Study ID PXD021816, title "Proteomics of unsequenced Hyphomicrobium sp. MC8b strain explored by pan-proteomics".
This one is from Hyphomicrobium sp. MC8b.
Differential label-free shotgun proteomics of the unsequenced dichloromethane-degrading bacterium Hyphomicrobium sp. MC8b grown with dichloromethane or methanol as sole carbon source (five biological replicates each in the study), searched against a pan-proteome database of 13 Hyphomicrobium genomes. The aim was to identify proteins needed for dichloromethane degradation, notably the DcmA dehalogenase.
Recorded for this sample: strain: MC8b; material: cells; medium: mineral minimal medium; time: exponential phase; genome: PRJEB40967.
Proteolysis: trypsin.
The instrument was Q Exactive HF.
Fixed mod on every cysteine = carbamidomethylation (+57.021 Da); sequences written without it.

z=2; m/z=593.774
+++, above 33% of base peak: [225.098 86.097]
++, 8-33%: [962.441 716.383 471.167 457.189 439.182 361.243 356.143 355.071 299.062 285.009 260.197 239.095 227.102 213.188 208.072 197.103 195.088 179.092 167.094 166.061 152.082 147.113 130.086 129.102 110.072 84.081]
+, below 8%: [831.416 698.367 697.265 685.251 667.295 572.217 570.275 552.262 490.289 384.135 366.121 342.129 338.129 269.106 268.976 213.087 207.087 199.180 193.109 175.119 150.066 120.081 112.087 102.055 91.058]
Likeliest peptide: SHMDPEETLK
Chance of being right: 99%
Calculated mass: 1185.5336 Da
Intensity explained: 65%
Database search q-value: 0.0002
Protein match: Dihydrofolate reductase (HYPDE_31568, N0B4S4)
Position in protein: 75-84
Neutral mass: 1185.533 Da
Residues the ladder does not order: S1-H2, P5-E6
Fragment assignments:
m/z 225.098: b2
m/z 86.097: immonium L/I
m/z 147.113: y1
m/z 716.383: y6
m/z 129.102: y1-18
m/z 356.143: b3
m/z 110.072: immonium H
m/z 84.081: immonium K-17
m/z 130.086: y1-17
m/z 471.167: b4
m/z 227.102: int. PE
m/z 197.103: a2
m/z 361.243: y3
m/z 260.197: y2
m/z 962.441: y8
m/z 102.055: immonium E
m/z 207.087: b2-18
m/z 338.129: b3-18
m/z 490.289: y4
m/z 213.087: int. DP
m/z 698.367: y6-18
m/z 342.129: int. DPE
m/z 384.135: int. HMD
m/z 831.416: y7
m/z 269.106: int. HM
m/z 570.275: int. PEETL
m/z 697.265: b6